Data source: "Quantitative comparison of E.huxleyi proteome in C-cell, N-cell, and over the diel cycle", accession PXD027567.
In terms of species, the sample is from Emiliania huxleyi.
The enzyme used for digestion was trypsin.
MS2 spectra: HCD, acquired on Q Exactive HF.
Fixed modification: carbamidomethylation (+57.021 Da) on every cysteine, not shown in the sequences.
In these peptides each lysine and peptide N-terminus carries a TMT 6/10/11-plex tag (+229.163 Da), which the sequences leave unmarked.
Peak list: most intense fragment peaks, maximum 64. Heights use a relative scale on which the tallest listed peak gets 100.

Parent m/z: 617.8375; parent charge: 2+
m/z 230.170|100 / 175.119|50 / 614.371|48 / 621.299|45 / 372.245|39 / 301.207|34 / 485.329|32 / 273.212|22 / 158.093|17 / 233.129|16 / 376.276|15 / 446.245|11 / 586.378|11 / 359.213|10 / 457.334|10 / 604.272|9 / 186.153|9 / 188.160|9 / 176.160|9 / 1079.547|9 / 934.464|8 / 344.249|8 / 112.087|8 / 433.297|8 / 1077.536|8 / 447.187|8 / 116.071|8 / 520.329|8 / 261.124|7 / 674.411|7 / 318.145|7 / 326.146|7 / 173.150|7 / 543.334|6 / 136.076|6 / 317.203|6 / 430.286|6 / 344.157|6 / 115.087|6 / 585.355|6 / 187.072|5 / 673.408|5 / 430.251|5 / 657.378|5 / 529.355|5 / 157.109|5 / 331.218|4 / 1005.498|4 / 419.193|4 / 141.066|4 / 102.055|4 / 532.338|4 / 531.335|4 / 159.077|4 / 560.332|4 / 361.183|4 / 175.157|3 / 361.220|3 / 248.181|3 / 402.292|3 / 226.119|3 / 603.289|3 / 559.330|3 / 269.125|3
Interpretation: AALEPYGER
Estimated probability: 99%
Close rivals: nothing close
Modified residues: only the fixed ones
Calculated mass: 1233.6556 Da
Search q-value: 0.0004
Residues whose order the peaks leave open: P5-Y6, G7-E8
Explained peaks:
y1+ +R 175.119
y3+ +GE 361.183
y5+ +PY 621.299
y8+ +ALE 934.464
b1+ +A 301.207
b2+ +A 372.245
b3+ +L 485.329
b4+ +E 614.371
y1-H2O+ 157.109
y1-NH3+ 158.093
y3-NH3+ 344.157
y5-H2O+ 603.289
y5-NH3+ 604.272
a1+ 273.212
a2+ 344.249
a3+ 457.334
a4+ 586.378
internal-GE-CO 159.077
internal-GE 187.072
internal-PY-CO 233.129
internal-PY 261.124
internal-PYG 318.145
internal-EPYG 447.187
immonium E 102.055
immonium R-NH3 112.087
immonium Y 136.076
intact tag 230.170